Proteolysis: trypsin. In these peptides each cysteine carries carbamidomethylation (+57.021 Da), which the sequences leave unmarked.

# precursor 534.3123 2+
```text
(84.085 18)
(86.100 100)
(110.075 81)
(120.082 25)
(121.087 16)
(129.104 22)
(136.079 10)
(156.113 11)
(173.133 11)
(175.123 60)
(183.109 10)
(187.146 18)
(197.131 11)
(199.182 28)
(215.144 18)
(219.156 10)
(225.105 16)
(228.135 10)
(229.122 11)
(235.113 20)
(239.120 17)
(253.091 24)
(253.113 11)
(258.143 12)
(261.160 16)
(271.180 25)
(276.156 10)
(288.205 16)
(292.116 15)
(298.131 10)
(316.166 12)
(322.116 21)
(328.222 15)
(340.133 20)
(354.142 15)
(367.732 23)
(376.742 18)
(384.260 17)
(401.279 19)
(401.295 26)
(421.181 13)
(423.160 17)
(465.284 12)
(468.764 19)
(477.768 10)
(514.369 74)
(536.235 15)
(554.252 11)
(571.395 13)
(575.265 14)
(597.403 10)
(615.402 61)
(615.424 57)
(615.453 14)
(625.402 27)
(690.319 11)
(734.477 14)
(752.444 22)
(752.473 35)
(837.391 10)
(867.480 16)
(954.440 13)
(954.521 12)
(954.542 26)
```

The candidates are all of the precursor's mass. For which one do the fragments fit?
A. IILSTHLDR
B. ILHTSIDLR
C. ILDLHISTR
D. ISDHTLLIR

Answer: D
Series b and y, matched ions: 2 for A, 4 for B, 2 for C and 9 for D.

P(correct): 0.99
What each peak is: b2-H2O (183.109), y2-NH3 (271.180), y2 (288.205), TLL internal (328.222), DHT internal (354.142), y6-H2O^2 (367.732), y6^2 (376.742), y3-NH3 (384.260), y3 (401.295), HTLL internal (465.284), y8-H2O^2 (468.764), y8^2 (477.768), y4 (514.369), b5 (554.252), y5-H2O (597.403), y5 (615.424), y6-H2O (734.477), y6 (752.473), y8 (954.542)